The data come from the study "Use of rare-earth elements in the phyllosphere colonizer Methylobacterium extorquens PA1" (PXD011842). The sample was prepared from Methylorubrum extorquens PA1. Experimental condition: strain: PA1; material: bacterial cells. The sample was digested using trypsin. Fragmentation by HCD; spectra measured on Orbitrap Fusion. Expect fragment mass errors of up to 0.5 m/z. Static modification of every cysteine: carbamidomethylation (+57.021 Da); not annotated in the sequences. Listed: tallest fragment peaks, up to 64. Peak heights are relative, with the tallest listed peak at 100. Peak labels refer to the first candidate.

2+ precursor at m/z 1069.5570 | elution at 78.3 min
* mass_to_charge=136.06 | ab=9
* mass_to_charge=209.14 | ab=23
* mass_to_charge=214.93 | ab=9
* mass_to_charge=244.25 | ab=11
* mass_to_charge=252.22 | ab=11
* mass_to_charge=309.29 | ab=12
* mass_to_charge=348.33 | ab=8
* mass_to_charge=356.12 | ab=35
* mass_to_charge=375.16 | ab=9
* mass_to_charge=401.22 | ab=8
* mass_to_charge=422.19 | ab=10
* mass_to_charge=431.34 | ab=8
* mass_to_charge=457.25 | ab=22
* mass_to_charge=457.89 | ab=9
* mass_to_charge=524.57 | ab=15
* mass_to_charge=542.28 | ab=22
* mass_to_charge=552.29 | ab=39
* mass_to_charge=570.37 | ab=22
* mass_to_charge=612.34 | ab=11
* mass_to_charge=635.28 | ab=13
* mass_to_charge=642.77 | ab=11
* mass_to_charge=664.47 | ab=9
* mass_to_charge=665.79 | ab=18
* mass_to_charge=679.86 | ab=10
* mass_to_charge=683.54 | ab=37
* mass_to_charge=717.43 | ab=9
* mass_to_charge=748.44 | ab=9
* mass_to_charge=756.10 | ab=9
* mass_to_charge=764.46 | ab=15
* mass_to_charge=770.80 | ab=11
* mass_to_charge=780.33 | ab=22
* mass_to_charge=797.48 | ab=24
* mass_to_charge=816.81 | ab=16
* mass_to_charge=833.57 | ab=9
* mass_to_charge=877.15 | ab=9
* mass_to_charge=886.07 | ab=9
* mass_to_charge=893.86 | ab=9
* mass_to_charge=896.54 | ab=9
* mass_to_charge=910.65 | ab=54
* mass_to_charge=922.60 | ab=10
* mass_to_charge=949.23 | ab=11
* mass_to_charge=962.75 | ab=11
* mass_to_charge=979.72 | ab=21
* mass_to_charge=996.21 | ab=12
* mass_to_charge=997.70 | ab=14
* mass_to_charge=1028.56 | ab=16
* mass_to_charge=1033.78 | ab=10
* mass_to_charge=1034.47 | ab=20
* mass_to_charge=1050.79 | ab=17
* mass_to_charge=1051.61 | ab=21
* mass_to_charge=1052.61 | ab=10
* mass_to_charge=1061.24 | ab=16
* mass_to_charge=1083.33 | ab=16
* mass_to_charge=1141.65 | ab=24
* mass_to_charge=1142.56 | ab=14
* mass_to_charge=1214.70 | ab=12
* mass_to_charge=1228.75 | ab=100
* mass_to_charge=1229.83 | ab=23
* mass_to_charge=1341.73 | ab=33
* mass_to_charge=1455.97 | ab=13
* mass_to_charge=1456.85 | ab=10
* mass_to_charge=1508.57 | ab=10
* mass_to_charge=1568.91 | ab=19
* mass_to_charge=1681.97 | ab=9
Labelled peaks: 635.28 (y5), 1141.65 (y11), 1228.75 (y12), 1341.73 (y13), 1568.91 (y15), 1681.97 (y16), 209.14 (b2), 356.12 (b3), 457.25 (b4), 570.37 (b5), 683.54 (b6), 797.48 (b7), 910.65 (b8), 997.70 (b9), 717.43 (y6-NH3), 552.29 (b5-H2O), 979.72 (b9-H2O), 1051.61 (b10-NH3), 542.28 (a5), 1142.56 (y11 iso1), 1229.83 (y12 iso1)
Rank 1: AHFTLLNISAPPAAVAEMER
Probability correct: 0.99
PTMs: none
Formula: C95H152N26O28S
Calculated mass: 2137.0990 Da
Intensity explained: 54%
Source protein: Small ribosomal subunit protein bS6 (rpsF, A9W8G4)
Protein positions: 58-77
Protein's organism: Methylorubrum extorquens
Precursor neutral mass: 2137.099 Da